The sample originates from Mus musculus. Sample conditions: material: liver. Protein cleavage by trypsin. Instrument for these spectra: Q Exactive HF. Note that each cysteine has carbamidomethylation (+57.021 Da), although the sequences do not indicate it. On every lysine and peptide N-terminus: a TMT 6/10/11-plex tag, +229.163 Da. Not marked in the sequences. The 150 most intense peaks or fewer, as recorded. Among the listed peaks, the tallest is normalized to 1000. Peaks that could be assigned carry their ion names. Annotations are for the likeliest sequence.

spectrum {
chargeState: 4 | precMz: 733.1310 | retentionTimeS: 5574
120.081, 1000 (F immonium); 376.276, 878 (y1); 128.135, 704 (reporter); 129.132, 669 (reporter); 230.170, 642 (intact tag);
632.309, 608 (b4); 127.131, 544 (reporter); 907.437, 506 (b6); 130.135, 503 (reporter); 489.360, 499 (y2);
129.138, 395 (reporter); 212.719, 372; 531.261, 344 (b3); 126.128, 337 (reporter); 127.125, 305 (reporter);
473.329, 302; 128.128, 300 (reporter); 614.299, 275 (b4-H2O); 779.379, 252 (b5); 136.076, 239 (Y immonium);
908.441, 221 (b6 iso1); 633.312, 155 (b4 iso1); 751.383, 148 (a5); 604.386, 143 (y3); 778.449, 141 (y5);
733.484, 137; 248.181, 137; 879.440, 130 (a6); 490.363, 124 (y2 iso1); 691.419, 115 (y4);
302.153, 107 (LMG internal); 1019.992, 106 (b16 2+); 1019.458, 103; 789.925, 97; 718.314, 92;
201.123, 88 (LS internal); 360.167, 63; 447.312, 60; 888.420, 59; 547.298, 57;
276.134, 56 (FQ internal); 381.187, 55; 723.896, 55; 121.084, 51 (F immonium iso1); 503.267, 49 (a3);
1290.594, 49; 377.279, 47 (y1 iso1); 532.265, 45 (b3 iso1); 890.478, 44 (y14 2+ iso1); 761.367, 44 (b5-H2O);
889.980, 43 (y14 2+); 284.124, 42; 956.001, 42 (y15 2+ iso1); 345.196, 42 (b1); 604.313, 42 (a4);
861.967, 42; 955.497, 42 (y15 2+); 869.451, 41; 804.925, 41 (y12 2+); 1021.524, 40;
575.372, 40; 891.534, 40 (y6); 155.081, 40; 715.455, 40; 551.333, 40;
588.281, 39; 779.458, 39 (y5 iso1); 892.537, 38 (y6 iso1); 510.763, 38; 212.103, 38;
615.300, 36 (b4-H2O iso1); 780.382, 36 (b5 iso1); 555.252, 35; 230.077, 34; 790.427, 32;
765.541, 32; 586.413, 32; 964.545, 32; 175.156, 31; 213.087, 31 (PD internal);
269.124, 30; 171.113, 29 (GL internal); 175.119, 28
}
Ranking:
  DGETFQLMGLYGREPDLSSDIK, probability 99%
Modified residues: only the fixed ones; Molecular formula: C123[13C]8H207N29[15N]2O42S; Calculated monoisotopic mass: 2928.4945 Da; Mass error: +0.1 ppm; Explained intensity: 83%; Bond coverage: 14 of 21; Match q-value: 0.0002; Observed mass: 2928.495 Da; Stretches of unproven order: G2-E3, G9-L10, Y11-D16